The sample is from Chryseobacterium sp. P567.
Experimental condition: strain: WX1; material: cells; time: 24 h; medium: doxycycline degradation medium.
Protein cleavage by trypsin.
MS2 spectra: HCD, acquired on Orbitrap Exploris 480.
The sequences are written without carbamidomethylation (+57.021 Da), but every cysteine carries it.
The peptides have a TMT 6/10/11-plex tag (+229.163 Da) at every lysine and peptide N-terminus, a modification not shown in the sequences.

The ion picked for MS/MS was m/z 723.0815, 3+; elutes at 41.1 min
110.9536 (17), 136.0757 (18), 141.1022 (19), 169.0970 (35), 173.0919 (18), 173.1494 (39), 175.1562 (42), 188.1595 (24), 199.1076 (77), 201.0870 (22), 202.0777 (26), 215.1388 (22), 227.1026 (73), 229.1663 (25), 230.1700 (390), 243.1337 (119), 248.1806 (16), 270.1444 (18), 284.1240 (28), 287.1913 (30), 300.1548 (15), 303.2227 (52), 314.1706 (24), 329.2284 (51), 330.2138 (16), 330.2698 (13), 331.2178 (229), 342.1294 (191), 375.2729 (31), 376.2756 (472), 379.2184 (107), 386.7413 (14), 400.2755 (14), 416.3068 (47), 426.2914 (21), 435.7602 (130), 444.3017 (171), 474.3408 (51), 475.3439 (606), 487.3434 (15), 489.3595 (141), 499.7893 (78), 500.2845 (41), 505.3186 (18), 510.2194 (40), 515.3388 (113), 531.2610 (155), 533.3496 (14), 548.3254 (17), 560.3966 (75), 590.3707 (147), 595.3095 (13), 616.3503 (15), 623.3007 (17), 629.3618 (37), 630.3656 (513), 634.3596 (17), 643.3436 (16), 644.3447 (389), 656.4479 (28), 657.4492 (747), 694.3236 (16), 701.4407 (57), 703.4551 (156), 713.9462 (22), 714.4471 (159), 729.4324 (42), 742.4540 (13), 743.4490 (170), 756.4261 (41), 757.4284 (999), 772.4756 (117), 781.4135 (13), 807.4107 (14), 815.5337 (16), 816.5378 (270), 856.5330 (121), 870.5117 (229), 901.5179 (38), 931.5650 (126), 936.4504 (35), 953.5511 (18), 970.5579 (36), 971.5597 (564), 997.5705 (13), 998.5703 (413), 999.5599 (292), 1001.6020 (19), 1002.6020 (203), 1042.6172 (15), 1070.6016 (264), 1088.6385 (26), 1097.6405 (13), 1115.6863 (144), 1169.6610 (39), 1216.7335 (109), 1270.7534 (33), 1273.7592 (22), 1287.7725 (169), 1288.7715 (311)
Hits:
1. DADLLIEAVPEDPAIK 99%
Mods: only the fixed ones
Molecular formula: C92[13C]8H165N19[15N]2O31
Calculated mass: 2166.2189 Da
Explained intensity: 55%
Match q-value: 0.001
Peak labels: 141.1022 (PA-CO internal); 169.0970 (PA internal); 173.0919 (EA-CO internal); 199.1076 (PE-CO internal); 201.0870 (EA internal); 215.1388 (IE-CO internal); 227.1026 (PE internal); 230.1700 (intact tag); 243.1337 (IE internal); 284.1240 (DPA internal); 300.1548 (ADL internal); 314.1706 (IEA internal); 329.2284 (y4++); 342.1294 (PED internal); 376.2756 (y1+); 386.7413 (y5++); 489.3595 (y2+); 499.7893 (y7++); 510.2194 (PEDPA internal); 531.2610 (b3+); 560.3966 (y3+); 616.3503 (a4+); 623.3007 (PEDPAI internal); 644.3447 (b4+); 657.4492 (y4+); 729.4324 (a5+); 757.4284 (b5+); 772.4756 (y5+); 870.5117 (b6+); 901.5179 (y6+); 971.5597 (a7+); 998.5703 (y7+); 999.5599 (b7+); 1070.6016 (b8+); 1097.6405 (y8+); 1169.6610 (b9+)
Likely also present: DEYGIEPAAAAVVVAAGGAGDAAEEK/4 at m/z 723.13, with 505.3186 (y2+); 634.3596 (y3+); 694.3236 (b4+); 807.4107 (b5+); 936.4504 (b6+)